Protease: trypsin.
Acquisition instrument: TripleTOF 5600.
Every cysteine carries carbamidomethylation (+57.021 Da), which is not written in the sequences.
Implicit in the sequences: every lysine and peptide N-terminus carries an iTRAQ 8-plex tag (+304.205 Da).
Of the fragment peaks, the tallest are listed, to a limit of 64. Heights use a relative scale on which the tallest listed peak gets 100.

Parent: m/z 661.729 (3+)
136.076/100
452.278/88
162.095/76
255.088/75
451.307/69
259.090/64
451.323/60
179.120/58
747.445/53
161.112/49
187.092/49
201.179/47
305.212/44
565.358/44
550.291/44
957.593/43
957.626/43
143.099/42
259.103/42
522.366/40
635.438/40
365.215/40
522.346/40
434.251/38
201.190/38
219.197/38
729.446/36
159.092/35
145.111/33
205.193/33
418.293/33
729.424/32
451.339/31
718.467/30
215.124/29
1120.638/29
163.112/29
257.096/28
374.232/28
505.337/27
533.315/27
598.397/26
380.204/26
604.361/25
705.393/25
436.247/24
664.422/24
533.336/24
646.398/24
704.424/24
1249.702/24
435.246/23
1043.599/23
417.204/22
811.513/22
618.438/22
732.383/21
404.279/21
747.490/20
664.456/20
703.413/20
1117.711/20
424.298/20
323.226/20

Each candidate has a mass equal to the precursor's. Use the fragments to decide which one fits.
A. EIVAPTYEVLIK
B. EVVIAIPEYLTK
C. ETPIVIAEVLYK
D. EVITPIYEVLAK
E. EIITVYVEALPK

D, EVITPIYEVLAK.

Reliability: very strong, 99%
Matched peaks: 451.323 is y1, 522.346 is y2, 635.438 is y3, 434.251 is b1, 533.315 is b2, 646.398 is b3, 747.445 is b4, 957.593 is b6, 1120.638 is b7, 1249.702 is b8, 729.446 is b4-H2O, 505.337 is a2, 136.076 is immonium Y, 305.212 is intact tag